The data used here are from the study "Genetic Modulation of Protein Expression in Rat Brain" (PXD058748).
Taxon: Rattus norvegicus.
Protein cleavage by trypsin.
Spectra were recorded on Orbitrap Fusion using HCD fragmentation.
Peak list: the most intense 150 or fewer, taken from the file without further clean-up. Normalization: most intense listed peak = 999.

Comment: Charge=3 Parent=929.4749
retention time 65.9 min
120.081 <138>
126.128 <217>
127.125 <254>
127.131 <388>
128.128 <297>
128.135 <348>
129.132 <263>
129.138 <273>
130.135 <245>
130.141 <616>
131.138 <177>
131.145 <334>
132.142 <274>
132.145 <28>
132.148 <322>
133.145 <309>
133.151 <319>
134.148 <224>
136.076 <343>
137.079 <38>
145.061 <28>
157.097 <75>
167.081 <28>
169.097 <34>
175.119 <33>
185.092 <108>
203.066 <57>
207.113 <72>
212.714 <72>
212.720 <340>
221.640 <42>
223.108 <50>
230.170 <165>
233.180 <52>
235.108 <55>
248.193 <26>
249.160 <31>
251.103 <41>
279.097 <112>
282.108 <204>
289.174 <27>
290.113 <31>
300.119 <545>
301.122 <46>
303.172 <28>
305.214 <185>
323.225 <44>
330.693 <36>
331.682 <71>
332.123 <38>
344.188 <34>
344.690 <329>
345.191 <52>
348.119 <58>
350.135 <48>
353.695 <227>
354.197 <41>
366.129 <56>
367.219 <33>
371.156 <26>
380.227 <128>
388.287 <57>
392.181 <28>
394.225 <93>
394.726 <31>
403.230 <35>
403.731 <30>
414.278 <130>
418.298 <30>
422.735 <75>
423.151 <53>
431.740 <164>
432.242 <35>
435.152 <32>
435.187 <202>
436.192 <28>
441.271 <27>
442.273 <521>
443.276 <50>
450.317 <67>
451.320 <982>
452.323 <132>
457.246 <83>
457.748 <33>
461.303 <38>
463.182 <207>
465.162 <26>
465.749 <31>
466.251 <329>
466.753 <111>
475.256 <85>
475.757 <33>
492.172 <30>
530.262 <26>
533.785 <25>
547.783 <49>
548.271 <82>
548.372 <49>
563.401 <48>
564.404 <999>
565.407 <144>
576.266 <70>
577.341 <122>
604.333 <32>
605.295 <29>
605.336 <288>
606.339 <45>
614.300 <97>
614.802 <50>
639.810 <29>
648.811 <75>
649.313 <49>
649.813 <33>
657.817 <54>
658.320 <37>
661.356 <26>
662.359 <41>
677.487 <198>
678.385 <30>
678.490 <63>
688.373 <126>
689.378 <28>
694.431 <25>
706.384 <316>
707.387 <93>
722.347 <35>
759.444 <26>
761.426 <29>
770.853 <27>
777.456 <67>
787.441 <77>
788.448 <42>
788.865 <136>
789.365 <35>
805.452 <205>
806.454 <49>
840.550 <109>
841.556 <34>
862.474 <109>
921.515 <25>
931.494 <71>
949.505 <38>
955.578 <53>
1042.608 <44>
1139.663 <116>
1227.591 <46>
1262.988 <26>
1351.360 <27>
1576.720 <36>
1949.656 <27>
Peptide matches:
* (tmtpro)-HYTVGSYDSFDAPSDYIIK(tmtpro) [99%]
PTMs: a TMTpro tag on the N-terminus and a TMTpro tag on K19
Calculated monoisotopic mass: 2785.4096 Da
Error: -2.4 ppm
Cleavages seen: 16 of 18
Protein match: Isoform 3 of SH3 and multiple ankyrin repeat domains protein 1 (Shank1, Q9WV48-3)
Residues: 633-651
Organism: Rattus norvegicus
Neutral mass: 2785.403 Da
Peaks accounted for: 120.081 Imm-F; 126.128 tag reporter; 127.125 tag reporter; 127.131 tag reporter; 128.128 tag reporter; 128.135 tag reporter; 129.132 tag reporter; 129.138 tag reporter; 130.135 tag reporter; 130.141 tag reporter; 131.138 tag reporter; 131.145 tag reporter; 132.142 tag reporter; 132.145 tag reporter; 132.148 tag reporter; 133.145 tag reporter; 133.151 tag reporter; 134.148 tag reporter; 136.076 Imm-Y; 137.079 Imm-Y isotope; 145.061 int. GS; 157.097 int. VG; 167.081 int. PS-H2O; 169.097 int. AP; 185.092 int. PS; 203.066 int. DS; 207.113 int. SF-CO; 221.640 b(1)++; 223.108 int. SY-CO; 235.108 int. SF; 251.103 int. SY; 279.097 int. YD; 282.108 int. PSD-H2O; 300.119 int. PSD; 301.122 int. PSD isotope; 303.172 b(2)++; 305.214 whole tag; 332.123 int. DSF-H2O; 344.690 b(3)-H2O++; 345.191 b(3)-H2O++ isotope; 348.119 int. SYD-H2O; 350.135 int. DSF; 353.695 b(3)++; 354.197 b(3)++ isotope; 366.129 int. SYD; 371.156 int. DAPS; 392.181 int. DYI; 394.225 b(4)-H2O++; 394.726 b(4)-H2O++ isotope; 403.230 b(4)++; 403.731 b(4)++ isotope; 414.278 a(1); 422.735 b(5)-H2O++; 423.151 int. GSYD; 431.740 b(5)++; 432.242 b(5)++ isotope; 442.273 b(1); 443.276 b(1) isotope; 451.320 y(1); 452.323 y(1) isotope; 463.182 int. PSDY; 465.162 int. DSFD; 466.251 b(6)-H2O++; 466.753 b(6)-H2O++ isotope; 475.256 b(6)++; 475.757 b(6)++ isotope; 547.783 b(7)-H2O++; 564.404 y(2); 565.407 y(2) isotope; 576.266 int. PSDYI; 577.341 a(2); 605.295 b(8)-H2O++; 605.336 b(2); 606.339 b(2) isotope; 614.300 b(8)++; 614.802 b(8)++ isotope; 648.811 b(9)-H2O++; 649.313 b(9)-H2O++ isotope; 649.813 b(9)-H2O++ 2nd isotope; 657.817 b(9)++; 658.320 b(9)++ isotope; 677.487 y(3); 678.385 a(3); 678.490 y(3) isotope; 688.373 b(3)-H2O; 689.378 b(3)-H2O isotope; 706.384 b(3); 707.387 b(3) isotope; 722.347 b(10)-H2O++; 777.456 a(4); 787.441 b(4)-H2O; 788.448 b(4)-H2O isotope; 788.865 b(11)++; 789.365 b(11)++ isotope; 805.452 b(4); 806.454 b(4) isotope; 840.550 y(4); 841.556 y(4) isotope; 862.474 b(5); 921.515 a(6); 931.494 b(6)-H2O; 949.505 b(6); 955.578 y(5); 1042.608 y(6); 1139.663 y(7); 1227.591 b(8); 1576.720 b(11)